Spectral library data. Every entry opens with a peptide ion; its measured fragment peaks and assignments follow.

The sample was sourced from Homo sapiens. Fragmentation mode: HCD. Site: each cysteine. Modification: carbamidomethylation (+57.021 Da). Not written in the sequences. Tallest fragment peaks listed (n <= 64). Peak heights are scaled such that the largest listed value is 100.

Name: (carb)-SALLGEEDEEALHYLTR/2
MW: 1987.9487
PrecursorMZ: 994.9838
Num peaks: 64
104.054 4
110.072 8 imm H
120.081 9
127.943 4
128.800 4
129.102 6
133.044 4
143.300 4
151.057 4
156.077 7
159.077 5 int(GE-28)
159.414 4
171.113 5 int(LG)
175.119 14 y1
183.460 5
184.072 100 b2-18
187.071 7 int(GE)
199.170 4
202.082 35 b2
205.313 4
227.175 4 int(LL)
240.100 4
276.166 11 y2
285.152 4
286.355 4
287.171 22 a3
304.166 7
305.171 7
310.138 5
315.166 64 b3
322.647 4
324.453 4
389.251 14 y3
414.212 5 int(LHY)
428.250 10 b4
457.034 4
485.274 7 b5
488.219 4
501.288 4
552.315 20 y4
560.269 5
586.748 4
631.909 4
635.197 4
644.027 4
689.373 22 y5
802.461 8 y6
873.497 17 y7
909.877 6
955.428 5
1002.536 10 y8
1080.141 4
1131.580 14 y9
1132.601 7
1169.301 4
1234.456 4
1246.599 12 y10
1367.492 4
1375.634 5
1388.139 5
1459.211 4
1477.547 4
1561.715 10 y13
1954.572 4
Confidence in the match: 99%

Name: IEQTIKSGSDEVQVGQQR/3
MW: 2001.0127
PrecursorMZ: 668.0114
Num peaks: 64
101.072 28 imm Q
102.056 9 imm E
129.066 7
129.103 32
158.093 5 y1-17
167.056 5
175.119 21 y1
183.113 7
186.088 6 int(GQ)
187.144 5
200.140 4 int(VQ-28)
211.108 4
212.103 9 int(QT-18)
215.139 30 a2
225.043 4
228.135 8 int(VQ)
230.114 5 int(QT)
240.098 9 int(EQ-18)
243.134 26 b2
258.109 4 int(EQ)
285.156 5 int(QVG)
286.151 8 y2-17
294.167 4 y5^2
303.178 8 y2
341.146 7
349.191 14
355.071 5
358.196 4 y6^2
359.029 24
361.026 5
371.193 9 b3
429.090 4
430.089 5
431.237 7 y3
454.204 4
454.230 12 b4-18
471.232 8 y4-17
472.240 9 b4
475.216 6
488.258 100 y4
567.314 5 b5-18
585.325 6 b5
587.327 67 y5
594.793 8 b11^2
604.258 14
697.373 5
698.359 17 y6-17
703.328 9
708.856 4
709.356 8 y13^2
715.386 68 y6
814.455 10 y7
816.418 6 y15^2
871.942 10 y16-17^2
880.452 8 y16^2
943.501 4 y8
945.478 5
946.451 5
1045.517 4
1059.535 6 b10
1188.577 17 b11
1202.576 4 y11
1287.643 8 b12
1289.614 9 y12
Confidence in the match: 99%

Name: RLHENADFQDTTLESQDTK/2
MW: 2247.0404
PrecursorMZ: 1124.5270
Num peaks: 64
129.102 9 y1-18
147.113 9 y1
230.149 7 y2-18
248.160 45 y2
270.192 14 b2
331.124 7 int(SQD)
345.177 6 y3-18
363.187 24 y3
407.251 11 b3
473.235 6 y4-18
474.222 7 y4-17
491.245 12 y4
536.294 19 b4
578.277 77 y5
650.332 9 b5
689.307 7 y6-18
696.816 7
697.315 8
705.817 18 b12-18^2
707.318 33 y6
714.823 8 b12^2
721.375 12 b6
739.382 6
762.363 7 b13-18^2
771.366 6 b13^2
819.368 6 b7-17
820.399 17 y7
835.891 18 b14^2
836.398 98 b7
879.410 7 b15^2
921.448 17 y8
934.935 6
943.946 5
983.467 14 b8
991.950 7 b17-18^2
992.443 10 b17-17^2
1000.950 51 b17^2
1022.497 49 y9
1043.457 5
1051.465 10 b18^2
1051.973 14 b18^2 M+1
1060.476 7
1102.504 10
1106.509 7
1107.004 11
1111.522 23 b9
1112.546 10
1115.522 49 prec-18^2
1116.018 100 prec-17^2
1117.503 10
1137.521 9 y10
1226.554 54 b10
1228.541 11
1327.598 11 b11
1410.629 6 b12-18
1412.648 31 y12
1428.638 12 b12
1513.758 6
1541.742 23 b13
1670.777 42 b14
1712.761 7 y15
1757.801 8 b15
1885.857 7 b16
2000.900 18 b17
Confidence in the match: 99%

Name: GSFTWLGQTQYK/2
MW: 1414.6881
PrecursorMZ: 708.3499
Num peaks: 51
110.072 2
120.081 30 imm F
120.354 1
129.103 2 y1-18
130.065 2
130.087 2 y1-17
136.076 2 imm Y
147.113 7 y1
152.455 1
159.092 11 imm W
221.130 3 int(FT-28)
222.022 2
241.140 1
249.100 2
249.124 4 int(FT)
260.141 3 int(TW-28)
263.472 1
272.178 2 int(WL-28)
274.119 10 b3-18
281.552 2
288.137 8 int(TW)
292.131 3 b3
300.173 2 int(WL)
310.176 14 y2
347.173 2
355.082 2
375.167 12 b4-18
388.896 2
393.178 8 b4
401.222 2 int(TWL)
420.225 2 y3-18
421.211 4 y3-17
438.237 3 y3
533.255 4
534.240 3
539.286 13 y4
543.235 8
551.263 3 a5
561.244 21 b5-18
579.260 3 b5
629.312 3
656.319 7
667.344 3 y5
674.336 13 b6-18
724.363 100 y6
819.437 3 y7-18
837.450 53 y7
1023.522 23 y8
1124.573 11 y9
1125.562 3
1136.540 3
Confidence in the match: 99%